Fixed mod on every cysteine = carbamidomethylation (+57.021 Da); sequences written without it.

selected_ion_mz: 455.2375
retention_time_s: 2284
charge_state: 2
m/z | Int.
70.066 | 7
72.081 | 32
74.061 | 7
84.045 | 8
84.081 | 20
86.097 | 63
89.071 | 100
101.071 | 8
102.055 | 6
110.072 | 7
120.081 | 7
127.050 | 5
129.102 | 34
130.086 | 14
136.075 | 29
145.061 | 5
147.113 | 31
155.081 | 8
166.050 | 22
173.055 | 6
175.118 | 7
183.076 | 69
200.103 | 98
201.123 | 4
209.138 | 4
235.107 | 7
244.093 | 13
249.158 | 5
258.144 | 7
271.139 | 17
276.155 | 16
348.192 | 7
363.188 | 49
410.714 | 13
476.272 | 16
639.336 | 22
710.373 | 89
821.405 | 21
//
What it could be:
#1 AQAYISEK (secure)
Molecular formula: C40H64N10O14
Mass error: +0.1 ppm
Share of listed intensity explained: 73%
Protein match: fructose-bisphosphate aldolase (ALDO2, B8BXS1)
Location: 296-303
Measured neutral mass: 908.460 Da
Stretches of unproven order: A1-Q2
Matched peaks: 84.05 = Imm-E-H2O | 84.08 = Imm-K-NH3 | 86.10 = Imm-L/I | 101.07 = Imm-Q | 102.06 = Imm-E | 129.10 = y1-H2O | 130.09 = y1-NH3 | 136.08 = Imm-Y | 147.11 = y1 | 183.08 = b2-NH3 | 200.10 = b2 | 201.12 = int(IS) | 235.11 = int(AY) | 258.14 = y2-H2O | 271.14 = b3 | 276.16 = y2 | 348.19 = int(AYI) | 363.19 = y3 | 410.71 = y7-H2O 2+ | 476.27 = y4 | 639.34 = y5 | 710.37 = y6 | 821.41 = y7-NH3

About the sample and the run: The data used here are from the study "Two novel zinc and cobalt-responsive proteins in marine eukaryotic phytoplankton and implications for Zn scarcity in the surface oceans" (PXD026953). Sample details: organism: Thalassiosira pseudonana; strain: CCMP1335; material: whole cells; treatment: zinc added (no cobalt); time: log phase; medium: EDTA-buffered trace metal seawater medium. For digestion, trypsin was used. MS used: Q Exactive.